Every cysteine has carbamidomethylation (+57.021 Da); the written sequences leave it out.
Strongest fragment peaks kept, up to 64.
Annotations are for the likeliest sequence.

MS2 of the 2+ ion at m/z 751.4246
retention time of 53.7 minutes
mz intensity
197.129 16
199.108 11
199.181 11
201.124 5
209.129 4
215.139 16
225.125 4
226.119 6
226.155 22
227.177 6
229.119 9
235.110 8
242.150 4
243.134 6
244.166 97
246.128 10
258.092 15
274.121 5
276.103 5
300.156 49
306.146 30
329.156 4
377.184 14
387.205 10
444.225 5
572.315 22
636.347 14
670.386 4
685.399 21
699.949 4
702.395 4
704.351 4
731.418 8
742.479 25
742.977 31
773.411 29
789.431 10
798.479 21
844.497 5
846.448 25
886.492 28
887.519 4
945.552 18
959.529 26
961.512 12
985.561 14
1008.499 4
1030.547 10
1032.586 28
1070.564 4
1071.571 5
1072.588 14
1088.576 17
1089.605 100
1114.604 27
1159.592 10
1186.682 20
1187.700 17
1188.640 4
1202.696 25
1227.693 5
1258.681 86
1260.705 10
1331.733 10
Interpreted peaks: 244.17 (y(2)) | 572.32 (y(5)) | 685.40 (y(6)) | 798.48 (y(7)) | 945.55 (y(8)) | 1032.59 (y(9)) | 1089.61 (y(10)) | 1202.70 (y(11)) | 1331.73 (y(12)) | 300.16 (b(3)) | 1258.68 (b(12)) | 226.16 (y(2)-H2O) | 1072.59 (y(10)-NH3) | 199.18 (internal-LL-CO) | 201.12 (internal-VE-CO) | 215.14 (internal-EI-CO) | 225.13 (internal-EI-H2O) | 227.18 (internal-LL) | 229.12 (internal-VE) | 235.11 (internal-SF) | 243.13 (internal-EI) | 329.16 (internal-GRD)
ID: AVEIGSFLLGRDPK - confident
Modifications: none
Chemical formula: C68H112N18O20
Error: +3.1 ppm
Matched intensity: 53%
Bond coverage: 9 of 13
Order not fixed by the main ion series: A1-V2, G10-D12, P13-K14
Another precursor seems to contribute: GSMIEVLHSNFIR (2+, m/z 751.89): 276.10 (b(3)) | 636.35 (y(5)) | 773.41 (y(6)) | 886.49 (y(7)) | 985.56 (y(8)) | 1114.60 (y(9)) | 1227.69 (y(10))

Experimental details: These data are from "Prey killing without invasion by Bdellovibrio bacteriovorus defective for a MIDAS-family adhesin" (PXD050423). Proteomics of empty E. coli prey bdelloplasts left after predation by a Bdellovibrio bacteriovorus mutant lacking the MIDAS adhesin gene bd0875. The aim was to show that predator proteins secreted during failed invasion remain in the dead prey. A single enriched sample was analysed. Experimental condition: organism: Escherichia coli prey with Bdellovibrio bacteriovorus predator; strain: B. bacteriovorus HD100 Δbd0875 on E. coli S17-1; material: empty bdelloplasts enriched by Percoll gradient; genotype: predator deletion of bd0875 (MIDAS adhesin). Digested with trypsin. The spectra come from Q Exactive, and fragmentation was by HCD.